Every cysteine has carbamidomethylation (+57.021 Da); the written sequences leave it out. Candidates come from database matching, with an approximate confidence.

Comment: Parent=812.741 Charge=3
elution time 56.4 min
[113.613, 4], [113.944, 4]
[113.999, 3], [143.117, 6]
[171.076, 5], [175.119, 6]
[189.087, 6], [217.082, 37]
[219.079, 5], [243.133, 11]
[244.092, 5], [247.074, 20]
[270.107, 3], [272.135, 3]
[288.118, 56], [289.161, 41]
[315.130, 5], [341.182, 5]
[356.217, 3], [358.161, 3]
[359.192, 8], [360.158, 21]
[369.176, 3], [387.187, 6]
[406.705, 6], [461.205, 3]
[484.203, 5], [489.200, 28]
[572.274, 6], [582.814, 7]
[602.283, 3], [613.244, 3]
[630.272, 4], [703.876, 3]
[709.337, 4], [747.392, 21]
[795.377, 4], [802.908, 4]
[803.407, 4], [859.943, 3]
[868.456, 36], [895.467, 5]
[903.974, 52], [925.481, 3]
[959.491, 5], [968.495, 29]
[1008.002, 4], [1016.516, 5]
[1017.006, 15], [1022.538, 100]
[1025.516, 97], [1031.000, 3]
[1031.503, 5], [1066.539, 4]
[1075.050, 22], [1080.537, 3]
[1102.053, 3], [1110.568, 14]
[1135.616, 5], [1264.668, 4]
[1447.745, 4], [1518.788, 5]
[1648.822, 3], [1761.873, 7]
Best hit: TDAVNEALESLESVLRHPADNR
Certainty: 0.99
Monoisotopic mass: 2435.2041 Da
Share of listed intensity explained: 66%
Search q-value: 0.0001
Source protein: Utrophin (UTRN, P46939)
Position in protein: 1266-1287
Residues the ladder does not order: T1-D2, L8-E9, L11-E12, S13-R16, P18-D20
Fragment annotation:
- 175.119: y1
- 289.161: y2
- 572.274: y5
- 709.337: y6
- 582.814: y10 2+
- 703.876: y12 2+
- 747.392: y13 2+
- 868.456: y15 2+
- 903.974: y16 2+
- 968.495: y17 2+
- 1025.516: y18 2+
- 1075.050: y19 2+
- 1110.568: y20 2+
- 217.082: b2
- 288.118: b3
- 387.187: b4
- 630.272: b6
- 272.135: y2-NH3
- 802.908: y14-H2O 2+
- 803.407: y14-NH3 2+
- 859.943: y15-NH3 2+
- 895.467: y16-NH3 2+
- 959.491: y17-H2O 2+
- 1016.516: y18-H2O 2+
- 1066.539: y19-NH3 2+
- 1102.053: y20-NH3 2+
- 270.107: b3-H2O
- 369.176: b4-H2O
- 484.203: b5-NH3
- 613.244: b6-NH3
- 1008.002: b19-H2O 2+
- 189.087: a2
- 359.192: a4
- 243.133: int LE
- 244.092: int NE
- 315.130: int NEA

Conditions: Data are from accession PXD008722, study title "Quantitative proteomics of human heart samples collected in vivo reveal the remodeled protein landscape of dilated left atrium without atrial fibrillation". Origin (species): Homo sapiens. The sample: material: right atrium biopsy; clinical group: mitral valve regurgitation; fraction: 2. The protein sample was treated with trypsin for digestion. The measurements used Q Exactive as the mass spectrometer and HCD for fragmentation.